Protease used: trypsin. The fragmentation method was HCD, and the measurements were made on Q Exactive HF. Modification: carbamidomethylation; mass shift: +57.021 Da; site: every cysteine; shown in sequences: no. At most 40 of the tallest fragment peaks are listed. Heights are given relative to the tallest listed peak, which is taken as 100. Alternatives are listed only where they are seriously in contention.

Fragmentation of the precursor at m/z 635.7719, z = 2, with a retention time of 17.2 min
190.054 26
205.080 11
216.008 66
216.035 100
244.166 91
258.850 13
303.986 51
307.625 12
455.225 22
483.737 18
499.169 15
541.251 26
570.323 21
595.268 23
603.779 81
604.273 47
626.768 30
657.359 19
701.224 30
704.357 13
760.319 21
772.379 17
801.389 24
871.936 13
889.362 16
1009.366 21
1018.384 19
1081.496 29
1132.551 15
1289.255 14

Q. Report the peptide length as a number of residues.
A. A total of 11 residues.

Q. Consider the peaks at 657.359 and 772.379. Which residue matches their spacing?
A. The interval measures 115.020 and matches aspartate (D), residue mass 115.027.

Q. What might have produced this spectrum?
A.
- [+42.0106]-M[+15.9949]DGHDSPQTPK	0.99

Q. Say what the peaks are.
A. 244.166 y2 +PK | 570.323 y5 +PQT | 657.359 y6 +S | 772.379 y7 +D | 455.225 y8++ +H | 483.737 y9++ +G | 1081.496 y10 +D | 541.251 y10++ | 190.054 b1 +[+42.0106]-M[+15.9949] | 499.169 b4 +DGH | 701.224 b6 +DS | 1009.366 b9-H2O | 603.779 parent-CH4SO++ | 626.768 parent-H2O++

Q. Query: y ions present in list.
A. y2, y5, y6, y7, y8, y9 and y10.

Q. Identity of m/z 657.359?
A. The peak at m/z 657.359 belongs to y6, i.e. the last 6 residues (SPQTPK), charge 1+.

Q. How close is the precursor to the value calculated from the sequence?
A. The deviation from the calculated m/z of 635.7721 is -0.3 ppm.

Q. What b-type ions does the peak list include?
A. b1, b4 and b6.